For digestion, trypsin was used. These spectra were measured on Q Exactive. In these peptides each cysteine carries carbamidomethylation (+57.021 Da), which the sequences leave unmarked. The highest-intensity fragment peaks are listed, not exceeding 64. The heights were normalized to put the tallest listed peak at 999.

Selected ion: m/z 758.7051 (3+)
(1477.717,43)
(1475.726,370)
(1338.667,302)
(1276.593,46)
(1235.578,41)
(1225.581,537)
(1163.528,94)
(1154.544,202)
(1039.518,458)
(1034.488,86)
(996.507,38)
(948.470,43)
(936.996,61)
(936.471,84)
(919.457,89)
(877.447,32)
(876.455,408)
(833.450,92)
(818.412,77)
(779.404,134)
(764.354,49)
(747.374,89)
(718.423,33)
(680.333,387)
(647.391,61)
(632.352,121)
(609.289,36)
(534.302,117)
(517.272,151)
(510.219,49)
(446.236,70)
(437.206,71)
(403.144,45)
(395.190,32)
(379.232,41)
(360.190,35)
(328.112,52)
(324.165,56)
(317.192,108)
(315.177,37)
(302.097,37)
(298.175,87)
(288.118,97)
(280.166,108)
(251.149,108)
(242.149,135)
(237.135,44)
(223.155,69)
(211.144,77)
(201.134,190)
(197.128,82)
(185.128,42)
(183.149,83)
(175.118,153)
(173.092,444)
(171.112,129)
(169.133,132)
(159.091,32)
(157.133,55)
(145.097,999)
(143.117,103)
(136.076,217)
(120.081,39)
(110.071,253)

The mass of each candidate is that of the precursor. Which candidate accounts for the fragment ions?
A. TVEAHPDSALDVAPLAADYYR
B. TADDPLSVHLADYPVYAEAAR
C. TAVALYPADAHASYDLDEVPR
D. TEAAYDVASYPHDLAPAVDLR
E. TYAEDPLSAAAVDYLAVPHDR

B, that is, TADDPLSVHLADYPVYAEAAR.

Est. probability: 99%
Fragment assignments: 175.118 [y1 +R] | 317.192 [y3 +AA] | 446.236 [y4 +E] | 517.272 [y5 +A] | 680.333 [y6 +Y] | 779.404 [y7 +V] | 876.455 [y8 +P] | 1039.518 [y9 +Y] | 1154.544 [y10 +D] | 1225.581 [y11 +A] | 1338.667 [y12 +L] | 1475.726 [y13 +H] | 173.092 [b2 +TA] | 288.118 [b3 +D] | 403.144 [b4 +D] | 1235.578 [b12] | 609.289 [b12-H2O^2] | 145.097 [a2] | 157.133 [internal-LA-CO] | 169.133 [internal-PV-CO] | 183.149 [internal-PL-CO] | 185.128 [internal-LA] | 197.128 [internal-PV] | 211.144 [internal-PL] | 223.155 [internal-HL-CO] | 237.135 [internal-VH] | 251.149 [internal-HL] | 280.166 [internal-PLS-H2O] | 298.175 [internal-PLS] | 302.097 [internal-ADD] | 324.165 [internal-SVH] | 328.112 [internal-DDP] | 360.190 [internal-YPV] | 534.302 [internal-PLSVH] | 110.071 [imm. H] | 136.076 [imm. Y]